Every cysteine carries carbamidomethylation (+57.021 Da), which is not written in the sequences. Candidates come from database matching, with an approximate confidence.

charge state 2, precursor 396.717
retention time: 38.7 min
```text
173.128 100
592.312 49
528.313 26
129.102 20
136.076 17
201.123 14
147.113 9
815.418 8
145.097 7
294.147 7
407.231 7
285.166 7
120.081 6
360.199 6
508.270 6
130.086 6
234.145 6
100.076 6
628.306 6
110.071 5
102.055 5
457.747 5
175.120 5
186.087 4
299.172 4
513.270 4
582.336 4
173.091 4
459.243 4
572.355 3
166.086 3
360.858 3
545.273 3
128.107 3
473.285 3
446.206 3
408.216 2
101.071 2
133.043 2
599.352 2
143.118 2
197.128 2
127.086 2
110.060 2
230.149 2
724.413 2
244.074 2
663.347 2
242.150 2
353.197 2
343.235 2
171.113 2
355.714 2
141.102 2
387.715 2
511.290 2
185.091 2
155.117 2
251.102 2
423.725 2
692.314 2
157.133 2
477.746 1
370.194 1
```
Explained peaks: y1 +K 147.113; y2 +M(+15.99) 294.147; y3 +L 407.231; y5 +GQ 592.312; b2 +SI 201.123; y1-18 129.102; y1-17 130.086; y3-64 343.235; y5-64 528.313; b6-18 628.306; a2 173.128; a3 230.149; parent-18(2+) 387.715; internal IG-28 143.118; internal IG 171.113; internal GQ 186.087; internal QL 242.150; internal IGQ 299.172; internal GQLM(+15.99) 446.206; Imm-Q 101.071
Top hit: SIGQLM(+15.99)K
Reliability: 99%
Other possibilities: n/a
Modifications: oxidation on M6 | Formula: C33H61N9O11S | Monoisotopic mass: 791.4211 Da | Intensity explained: 63% | Backbone bonds with an ion: 4 of 6 | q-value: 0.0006

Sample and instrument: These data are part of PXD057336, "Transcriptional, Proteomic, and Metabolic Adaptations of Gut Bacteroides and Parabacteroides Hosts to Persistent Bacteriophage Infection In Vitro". The study asks how gut Bacteroides and Parabacteroides hosts adapt to persistent phage infection (crAss-like and other phages), allowing phage and host to coexist. Four phage-host pairs were serially co-cultured with phage, or without phage as controls, for 5 days in FAB medium, with 4 biological replicates each. Cell pellets and culture supernatants were collected at mid-log phase on day 5 for proteomics. The sample was digested using trypsin. Measured on Orbitrap Exploris 480 (HCD).